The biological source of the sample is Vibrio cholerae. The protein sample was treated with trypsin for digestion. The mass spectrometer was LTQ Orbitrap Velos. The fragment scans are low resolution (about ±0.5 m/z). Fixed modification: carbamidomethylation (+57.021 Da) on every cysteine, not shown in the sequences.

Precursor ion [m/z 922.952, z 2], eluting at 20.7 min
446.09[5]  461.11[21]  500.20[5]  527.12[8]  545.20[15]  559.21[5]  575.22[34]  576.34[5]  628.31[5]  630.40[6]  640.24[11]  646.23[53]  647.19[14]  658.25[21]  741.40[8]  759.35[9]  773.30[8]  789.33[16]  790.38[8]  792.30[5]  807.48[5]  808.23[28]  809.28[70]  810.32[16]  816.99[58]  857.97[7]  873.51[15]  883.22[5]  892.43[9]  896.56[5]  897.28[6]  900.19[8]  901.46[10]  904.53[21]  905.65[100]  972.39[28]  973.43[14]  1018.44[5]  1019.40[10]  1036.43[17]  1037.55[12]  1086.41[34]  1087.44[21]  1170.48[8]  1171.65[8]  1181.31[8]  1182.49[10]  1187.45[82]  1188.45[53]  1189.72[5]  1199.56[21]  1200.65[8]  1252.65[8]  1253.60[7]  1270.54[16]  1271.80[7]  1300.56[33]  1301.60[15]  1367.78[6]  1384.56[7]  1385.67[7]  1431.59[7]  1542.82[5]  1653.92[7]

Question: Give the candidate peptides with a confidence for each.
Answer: VLSGGMITNYYANGTQR, probability 0.99

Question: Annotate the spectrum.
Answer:
461.11: y4
527.12: b6-H2O
545.20: b6
575.22: y5
576.34: y5 isotope
628.31: y6-H2O
630.40: a7
640.24: b7-H2O
646.23: y6
647.19: y6 isotope
658.25: b7
741.40: b8-H2O
759.35: b8
773.30: y14^2+
792.30: y7-NH3
809.28: y7
810.32: y7 isotope
816.99: y15^2+
873.51: y16^2+ or b9
972.39: y8
973.43: y8 isotope
1018.44: b10-H2O
1019.40: b10-NH3
1036.43: b10
1037.55: b10 isotope
1086.41: y9
1087.44: y9 isotope
1170.48: y10-NH3
1182.49: b11-NH3
1187.45: y10
1188.45: y10 isotope
1199.56: b11
1200.65: b11 isotope
1252.65: b12-H2O
1270.54: b12
1300.56: y11
1301.60: y11 isotope
1384.56: b13
1385.67: b13 isotope
1431.59: y12
1542.82: b15

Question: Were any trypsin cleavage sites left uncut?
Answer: None were missed.